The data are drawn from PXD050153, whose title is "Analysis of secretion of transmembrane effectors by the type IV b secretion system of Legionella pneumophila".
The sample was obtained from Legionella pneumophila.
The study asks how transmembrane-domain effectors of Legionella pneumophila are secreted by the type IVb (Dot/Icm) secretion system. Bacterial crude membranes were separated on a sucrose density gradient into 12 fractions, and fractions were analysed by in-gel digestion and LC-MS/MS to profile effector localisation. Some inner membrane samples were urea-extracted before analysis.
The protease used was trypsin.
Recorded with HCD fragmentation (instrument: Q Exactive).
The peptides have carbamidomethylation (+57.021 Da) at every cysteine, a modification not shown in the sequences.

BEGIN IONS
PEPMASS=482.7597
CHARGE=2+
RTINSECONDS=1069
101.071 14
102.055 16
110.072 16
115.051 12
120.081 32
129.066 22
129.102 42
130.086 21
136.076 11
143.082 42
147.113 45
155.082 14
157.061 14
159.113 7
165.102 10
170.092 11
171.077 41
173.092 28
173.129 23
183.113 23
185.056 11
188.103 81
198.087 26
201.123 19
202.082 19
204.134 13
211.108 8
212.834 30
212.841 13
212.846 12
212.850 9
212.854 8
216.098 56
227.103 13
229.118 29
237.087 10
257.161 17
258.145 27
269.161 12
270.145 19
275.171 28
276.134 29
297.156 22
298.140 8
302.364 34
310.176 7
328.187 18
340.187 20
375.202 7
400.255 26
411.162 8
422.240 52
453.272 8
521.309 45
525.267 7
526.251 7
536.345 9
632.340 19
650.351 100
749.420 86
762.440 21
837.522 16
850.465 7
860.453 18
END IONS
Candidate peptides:
- NTVEVFQK: 0.99
Mods: none | Molecular formula: C43H69N11O14 | Calculated monoisotopic mass: 963.5025 Da | Error: +2.4 ppm | Intensity explained: 62% | Bonds covered: 7 of 7 | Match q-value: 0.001 | Measured neutral mass: 963.505 Da
Peak labels:
imm Q: 101.071
imm E: 102.055
imm F: 120.081
y1-18: 129.102
y1-17: 130.086
y1: 147.113
internal TV-28: 173.129
internal TV-18: 183.113
a2: 188.103
b2-18: 198.087
internal TV: 201.123
internal VE-18: 211.108
b2: 216.098
internal VE: 229.118
y2-18: 257.161
y2-17: 258.145
y2: 275.171
internal FQ: 276.134
b3-18: 297.156
b3-17: 298.140
internal VEV-18: 310.176
internal VEV: 328.187
internal VFQ: 375.202
y3: 422.240
y4: 521.309
b5-18: 525.267
b5-17: 526.251
y5-18: 632.340
y5: 650.351
y6: 749.420
y7: 850.465